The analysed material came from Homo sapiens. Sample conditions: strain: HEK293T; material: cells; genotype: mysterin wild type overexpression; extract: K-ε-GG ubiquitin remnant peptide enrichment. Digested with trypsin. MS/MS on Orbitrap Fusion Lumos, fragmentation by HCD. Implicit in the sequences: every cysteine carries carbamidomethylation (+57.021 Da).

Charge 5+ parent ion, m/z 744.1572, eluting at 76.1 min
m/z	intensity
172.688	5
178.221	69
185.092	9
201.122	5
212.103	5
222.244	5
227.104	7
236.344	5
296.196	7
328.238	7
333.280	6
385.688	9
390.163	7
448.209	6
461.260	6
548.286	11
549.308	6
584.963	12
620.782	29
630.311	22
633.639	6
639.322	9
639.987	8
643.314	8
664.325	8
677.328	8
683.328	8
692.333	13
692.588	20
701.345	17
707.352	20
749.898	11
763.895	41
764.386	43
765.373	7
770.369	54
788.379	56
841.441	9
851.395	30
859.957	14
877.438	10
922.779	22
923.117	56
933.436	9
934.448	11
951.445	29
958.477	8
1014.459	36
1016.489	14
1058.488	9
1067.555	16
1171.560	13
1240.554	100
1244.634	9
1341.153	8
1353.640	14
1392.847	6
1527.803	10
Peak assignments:
  548.286 y4
  677.328 y5
  851.395 y7
  1014.459 y8
  1240.554 y10
  620.782 y10²⁺
  1353.640 y11
  922.779 y22³⁺
  630.311 b6
  701.345 b7
  788.379 b8
  951.445 b9
  770.369 b8-H2O
  385.688 b8-H2O²⁺
  933.436 b9-H2O
  185.092 internal-PS
  227.104 internal-PE
  923.117 y22³⁺ iso1
First choice: KVDATDASYPSVNTCVHYLK[GG]LPEYSSEEIMR
Confidence in the match: fairly confident
Modified residues: a diglycine remnant of ubiquitin on K20
Molecular formula: C161H250N42O55S2
Matched intensity: 51%
Organism: Homo sapiens
Observed mass: 3715.750 Da
Order taken from the database: K1-D6, P10-K20, P22-E23, E28-R31